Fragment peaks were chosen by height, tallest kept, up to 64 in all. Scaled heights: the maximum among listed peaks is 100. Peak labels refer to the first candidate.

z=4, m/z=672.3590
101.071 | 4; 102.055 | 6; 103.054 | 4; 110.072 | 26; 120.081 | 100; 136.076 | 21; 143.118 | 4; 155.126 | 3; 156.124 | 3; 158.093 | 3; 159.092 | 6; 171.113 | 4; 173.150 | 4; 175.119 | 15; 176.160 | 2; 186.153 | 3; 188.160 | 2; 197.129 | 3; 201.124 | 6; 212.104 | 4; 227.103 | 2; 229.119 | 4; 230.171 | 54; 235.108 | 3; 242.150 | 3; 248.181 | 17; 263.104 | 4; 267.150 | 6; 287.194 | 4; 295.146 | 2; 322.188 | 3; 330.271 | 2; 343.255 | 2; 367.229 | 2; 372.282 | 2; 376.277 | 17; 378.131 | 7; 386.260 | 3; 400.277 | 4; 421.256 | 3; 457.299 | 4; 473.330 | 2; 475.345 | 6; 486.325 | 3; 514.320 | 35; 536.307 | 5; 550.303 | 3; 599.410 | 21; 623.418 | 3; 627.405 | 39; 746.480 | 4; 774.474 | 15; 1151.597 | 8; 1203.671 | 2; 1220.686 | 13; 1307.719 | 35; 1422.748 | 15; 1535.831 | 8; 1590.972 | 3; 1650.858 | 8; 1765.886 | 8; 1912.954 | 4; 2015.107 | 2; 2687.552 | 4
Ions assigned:
102.055	E immonium
120.081	F immonium
143.118	int IG-CO
158.093	y(1)-NH3
171.113	int IG
175.119	y(1)
201.124	int DL-CO
229.119	int DL
230.171	intact tag
235.108	int FD-CO
263.104	int FD
267.150	int FF-CO
287.194	b(1)
295.146	int FF
322.188	y(2)
372.282	a(2)
378.131	int FDD
400.277	b(2)
421.256	y(3)
457.299	b(3)
486.325	a(4)
514.320	b(4)
550.303	y(4)
599.410	a(5)
627.405	b(5)
746.480	a(6)
774.474	b(6)
1151.597	b(9)
1203.671	y(8)-NH3
1220.686	y(8)
1307.719	y(9)
1422.748	y(10)
1535.831	y(11)
1650.858	y(12)
1765.886	y(13)
1912.954	y(14)
Proposed peptides: {"[+229.1629]-GIGGIFFDDLDSPSK[+229.1629]EEVFR": 0.99}
Mods: a TMT 6/10/11-plex tag on the N-terminus and a TMT 6/10/11-plex tag on K15 | Calculated mass: 2685.4056 Da | Intensity explained: 74% | Source protein: Oxygen-dependent coproporphyrinogen-III oxidase, mitochondrial (CPOX, P36551) | Residues: 333-352 | Species: Homo sapiens | Precursor neutral mass: 2685.407 Da

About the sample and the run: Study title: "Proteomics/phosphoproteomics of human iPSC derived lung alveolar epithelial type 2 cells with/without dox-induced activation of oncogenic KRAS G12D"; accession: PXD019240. In terms of species, the sample is from Homo sapiens. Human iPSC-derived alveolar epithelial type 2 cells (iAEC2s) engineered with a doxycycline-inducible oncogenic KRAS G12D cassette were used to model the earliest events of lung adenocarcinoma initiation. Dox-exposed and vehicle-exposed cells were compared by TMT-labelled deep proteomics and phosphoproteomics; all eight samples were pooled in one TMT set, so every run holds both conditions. Sample details: strain: iPSC line with NKX2-1 GFP and SFTPC tdTomato reporters; material: iPSC-derived alveolar epithelial type 2 cells; genotype: doxycycline-inducible KRAS G12D in AAVS1; extract: whole proteome; tmt mix: doxycycline vs vehicle. Digestion: trypsin. Instrument: Q Exactive HF-X. These are deconvoluted peaks, so an ion of higher charge, the precursor included, can appear at its 1+ m/z.